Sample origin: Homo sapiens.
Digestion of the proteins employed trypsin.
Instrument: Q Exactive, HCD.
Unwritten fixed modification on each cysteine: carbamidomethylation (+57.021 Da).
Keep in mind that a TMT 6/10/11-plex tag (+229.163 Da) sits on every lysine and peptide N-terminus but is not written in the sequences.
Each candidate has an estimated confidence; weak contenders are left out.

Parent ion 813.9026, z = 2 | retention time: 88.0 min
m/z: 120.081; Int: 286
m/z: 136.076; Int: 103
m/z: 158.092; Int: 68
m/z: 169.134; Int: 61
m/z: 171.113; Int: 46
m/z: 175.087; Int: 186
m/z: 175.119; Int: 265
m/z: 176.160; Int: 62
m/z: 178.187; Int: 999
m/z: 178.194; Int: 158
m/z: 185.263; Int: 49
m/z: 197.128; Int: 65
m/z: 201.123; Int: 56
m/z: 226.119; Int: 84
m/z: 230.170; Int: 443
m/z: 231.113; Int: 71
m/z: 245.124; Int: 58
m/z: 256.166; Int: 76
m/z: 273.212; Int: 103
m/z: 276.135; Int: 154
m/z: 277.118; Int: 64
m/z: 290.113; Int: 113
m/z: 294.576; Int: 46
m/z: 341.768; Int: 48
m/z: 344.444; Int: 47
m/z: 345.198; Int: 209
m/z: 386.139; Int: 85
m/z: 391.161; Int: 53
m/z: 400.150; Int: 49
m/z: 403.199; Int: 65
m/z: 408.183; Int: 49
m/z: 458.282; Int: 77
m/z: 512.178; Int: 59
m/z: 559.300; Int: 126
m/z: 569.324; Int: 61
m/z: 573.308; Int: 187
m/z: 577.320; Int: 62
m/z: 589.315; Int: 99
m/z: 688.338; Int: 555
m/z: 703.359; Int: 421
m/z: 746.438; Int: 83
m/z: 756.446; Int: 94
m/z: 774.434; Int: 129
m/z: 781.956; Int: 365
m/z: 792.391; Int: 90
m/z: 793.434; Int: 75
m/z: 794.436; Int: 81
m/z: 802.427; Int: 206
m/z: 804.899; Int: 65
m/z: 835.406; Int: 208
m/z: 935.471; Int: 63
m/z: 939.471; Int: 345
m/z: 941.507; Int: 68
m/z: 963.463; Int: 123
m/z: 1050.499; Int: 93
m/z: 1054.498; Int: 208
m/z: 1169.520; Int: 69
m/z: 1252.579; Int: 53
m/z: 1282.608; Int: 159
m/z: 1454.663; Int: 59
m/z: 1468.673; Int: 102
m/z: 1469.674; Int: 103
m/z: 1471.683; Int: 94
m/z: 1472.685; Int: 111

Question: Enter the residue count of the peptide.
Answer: It contains 11 residues.

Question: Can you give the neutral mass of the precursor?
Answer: In daltons, 1625.791, from (m/z − 1.00728) × 2.

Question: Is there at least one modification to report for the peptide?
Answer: Yes, the following: oxidation on W8.

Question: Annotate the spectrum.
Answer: y1 175.12, y7 939.47, y8 1054.50, y9 1169.52, y10 1282.61, b1 345.20, b2 458.28, b3 573.31, b4 688.34, b5 835.41, b6 963.46, b7 1050.50, b8 1252.58, y1-NH3 158.09, y2-NH3 245.12, y4-H2O 559.30, a6 935.47, parent-H2O++ 804.90, internal DFQ 391.16, internal SW[Oxidation]L 403.20, imm F 120.08, whole tag 230.17

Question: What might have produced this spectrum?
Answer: DLDDFQSW[Oxidation]LSR 0.90

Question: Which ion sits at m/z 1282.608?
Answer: The ion observed at m/z 1282.608 is y10. It represents the last 10 residues (LDDFQSWLSR), charge 1+.

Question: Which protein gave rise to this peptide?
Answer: Spectrin beta chain, non-erythrocytic 1 (SPTBN1, Q01082), residues 1070 to 1080.